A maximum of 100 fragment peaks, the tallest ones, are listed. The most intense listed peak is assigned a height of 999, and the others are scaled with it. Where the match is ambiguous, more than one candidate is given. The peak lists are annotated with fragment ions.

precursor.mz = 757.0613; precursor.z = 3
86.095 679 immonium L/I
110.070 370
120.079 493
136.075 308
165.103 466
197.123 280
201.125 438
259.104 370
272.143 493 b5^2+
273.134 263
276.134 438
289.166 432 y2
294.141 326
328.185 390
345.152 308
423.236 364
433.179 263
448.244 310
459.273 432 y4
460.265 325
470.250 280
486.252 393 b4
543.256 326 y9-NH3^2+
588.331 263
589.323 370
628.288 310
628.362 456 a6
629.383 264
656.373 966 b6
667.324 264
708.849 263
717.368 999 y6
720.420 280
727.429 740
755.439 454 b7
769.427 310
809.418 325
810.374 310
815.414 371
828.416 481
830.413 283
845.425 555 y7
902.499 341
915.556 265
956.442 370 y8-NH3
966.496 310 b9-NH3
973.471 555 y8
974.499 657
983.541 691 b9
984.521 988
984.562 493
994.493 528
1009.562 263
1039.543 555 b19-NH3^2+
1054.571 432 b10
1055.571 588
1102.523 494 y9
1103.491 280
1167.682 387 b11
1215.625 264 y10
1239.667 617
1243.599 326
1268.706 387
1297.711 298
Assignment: RTPMGIVLDALEQQEEGINR (90%)
Modifications: none; Elemental formula: C95H161N29O33S; Monoisotopic mass: 2268.1532 Da; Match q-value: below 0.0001; Source protein: PRA1 family protein 3 (ARL6IP5, O75915); Residues: 159-178; Neutral mass: 2268.162 Da; Stretches of unproven order: R1-M4, L8-D9, G17-I18, N19-R20

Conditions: The sample was taken from Homo sapiens. Digestion enzyme: trypsin. Spectrometer: TripleTOF 5600.